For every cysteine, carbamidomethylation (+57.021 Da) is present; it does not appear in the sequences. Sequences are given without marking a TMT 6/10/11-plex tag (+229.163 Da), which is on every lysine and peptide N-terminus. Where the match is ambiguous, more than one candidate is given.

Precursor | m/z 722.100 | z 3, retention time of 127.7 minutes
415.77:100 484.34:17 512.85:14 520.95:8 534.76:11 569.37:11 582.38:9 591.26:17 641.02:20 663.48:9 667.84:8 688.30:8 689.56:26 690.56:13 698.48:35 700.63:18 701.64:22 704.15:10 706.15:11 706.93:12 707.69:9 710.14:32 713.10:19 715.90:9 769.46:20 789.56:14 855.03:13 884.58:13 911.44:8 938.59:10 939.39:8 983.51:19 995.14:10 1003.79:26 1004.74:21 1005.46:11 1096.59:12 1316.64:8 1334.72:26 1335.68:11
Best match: KQDHTIVDTVLLAPR
Conf.: secure
Theoretical neutral mass: 2163.2781 Da
Bond coverage: 8 of 14
Organism: Mus musculus
Measured neutral mass: 2163.278 Da
Fragment annotation:
569.37,y5
769.46,y7
884.58,y8
983.51,y9
1096.59,y10
1334.72,y12
667.84,y12²⁺
415.77,b3²⁺
534.76,b5²⁺
641.02,b7²⁺
698.48,b8²⁺
855.03,b11²⁺
911.44,b12²⁺
689.56,b8-H2O²⁺
789.56,y14²⁺ or b10-H2O²⁺
1335.68,y12 isotope

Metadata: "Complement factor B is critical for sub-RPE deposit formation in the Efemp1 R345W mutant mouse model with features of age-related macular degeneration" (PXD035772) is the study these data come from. Species of origin: Mus musculus. The proteins underwent trypsin digestion. Spectra from Orbitrap Fusion Lumos, fragmentation method CID. Fragment m/z values are accurate only to about 0.5.